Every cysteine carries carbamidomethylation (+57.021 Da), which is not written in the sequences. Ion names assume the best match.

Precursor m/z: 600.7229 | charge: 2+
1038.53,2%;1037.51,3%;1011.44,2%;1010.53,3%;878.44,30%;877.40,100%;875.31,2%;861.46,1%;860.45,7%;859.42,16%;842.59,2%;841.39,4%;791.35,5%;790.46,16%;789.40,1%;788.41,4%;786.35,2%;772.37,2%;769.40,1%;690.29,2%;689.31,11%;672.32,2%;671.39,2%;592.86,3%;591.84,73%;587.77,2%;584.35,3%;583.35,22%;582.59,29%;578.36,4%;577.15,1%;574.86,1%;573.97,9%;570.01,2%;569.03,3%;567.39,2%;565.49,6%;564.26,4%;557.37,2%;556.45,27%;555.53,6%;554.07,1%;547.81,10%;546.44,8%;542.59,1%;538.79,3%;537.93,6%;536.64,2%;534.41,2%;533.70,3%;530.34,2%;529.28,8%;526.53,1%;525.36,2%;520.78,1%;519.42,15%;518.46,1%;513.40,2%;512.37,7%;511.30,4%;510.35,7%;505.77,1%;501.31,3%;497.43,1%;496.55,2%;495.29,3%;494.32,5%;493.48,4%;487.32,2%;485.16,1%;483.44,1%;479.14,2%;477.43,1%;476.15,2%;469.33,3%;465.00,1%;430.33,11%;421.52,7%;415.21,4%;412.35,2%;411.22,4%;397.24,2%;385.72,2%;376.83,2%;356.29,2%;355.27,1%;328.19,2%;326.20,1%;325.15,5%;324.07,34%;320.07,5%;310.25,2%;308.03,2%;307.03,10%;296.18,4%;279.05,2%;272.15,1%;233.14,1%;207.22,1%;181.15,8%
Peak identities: 296.18 a2+ | 324.07 b2+ | 328.19 y3+ | 397.24 y4-H2O+ | 411.22 b3+ | 415.21 y4+ | 430.33 y8-H2O++ | 494.32 b4-H2O+ | 519.42 y9++ | 529.28 y5+ | 530.34 y5+ M+1 | 556.45 b9++ | 591.84 prec-H2O++ | 671.39 y6-H2O+ | 689.31 y6+ | 690.29 y6+ M+1 | 790.46 y7+ | 791.35 y7+ M+1 | 859.42 y8-H2O+ | 877.40 y8+ | 878.44 y8+ M+1 | 1010.53 b8+ | 1011.44 b8+ M+1 | 1037.51 y9+ | 1038.53 y9+ M+1
Match: YCSTCNSHTA
Reliability: almost certain, 99%
Competing matches: none in contention
Mods: only the fixed ones | Error: -1.9 ppm | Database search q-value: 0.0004 | Organism: Bacillus subtilis

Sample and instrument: Species sampled: Bacillus subtilis subsp. subtilis str. 168. The sample: strain: 168 trp+; material: cells (intracellular proteins); extract: Lys-C digest; method: LTQ Orbitrap Elite, CID. Fragmentation by CID. Fragments were measured at unit resolution, so match them within 0.5 m/z.